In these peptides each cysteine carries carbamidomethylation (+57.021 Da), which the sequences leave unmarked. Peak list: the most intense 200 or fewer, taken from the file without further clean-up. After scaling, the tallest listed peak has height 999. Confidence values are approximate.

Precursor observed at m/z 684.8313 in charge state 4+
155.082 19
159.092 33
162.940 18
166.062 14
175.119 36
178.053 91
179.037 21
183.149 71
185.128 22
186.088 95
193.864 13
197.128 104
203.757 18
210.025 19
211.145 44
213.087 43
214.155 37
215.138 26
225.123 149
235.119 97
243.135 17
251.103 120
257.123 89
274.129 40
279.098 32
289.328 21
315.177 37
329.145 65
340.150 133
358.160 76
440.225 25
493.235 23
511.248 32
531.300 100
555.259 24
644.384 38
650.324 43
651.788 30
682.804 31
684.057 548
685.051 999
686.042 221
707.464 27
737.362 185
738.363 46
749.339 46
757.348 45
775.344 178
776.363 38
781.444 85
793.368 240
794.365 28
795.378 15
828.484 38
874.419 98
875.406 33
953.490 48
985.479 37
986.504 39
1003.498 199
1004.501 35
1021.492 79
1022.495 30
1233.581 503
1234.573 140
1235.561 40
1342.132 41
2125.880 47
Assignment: HPGWVDTPIIANAMPDFHSSMKER
ID confidence: 90%
Modified residues: none
Theoretical neutral mass: 2735.2948 Da
Matched intensity: 39%
Peaks accounted for:
* 175.119 = y1
* 650.324 = y5
* 737.362 = y6
* 874.419 = y7
* 1021.492 = y8
* 511.248 = y8 2+
* 1233.581 = y10
* 682.804 = y11 2+
* 775.344 = y13 2+
* 235.119 = b2
* 793.368 = b7
* 1003.498 = b9
* 274.129 = b3-H2O
* 985.479 = b9-H2O
* 155.082 = int. PG
* 183.149 = int. PI-CO
* 185.128 = int. IA
* 186.088 = int. AN
* 211.145 = int. PI
* 213.087 = int. PD
* 257.123 = int. ANA
* 555.259 = int. PGWVD
* 159.092 = imm W
* 738.363 = y6 isotope
* 794.365 = b7 isotope
* 1004.501 = b9 isotope
* 1022.495 = y8 isotope

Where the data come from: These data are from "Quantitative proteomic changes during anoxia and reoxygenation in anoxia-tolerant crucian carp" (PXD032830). The proteins were cleaved with trypsin. Data acquired on Q Exactive.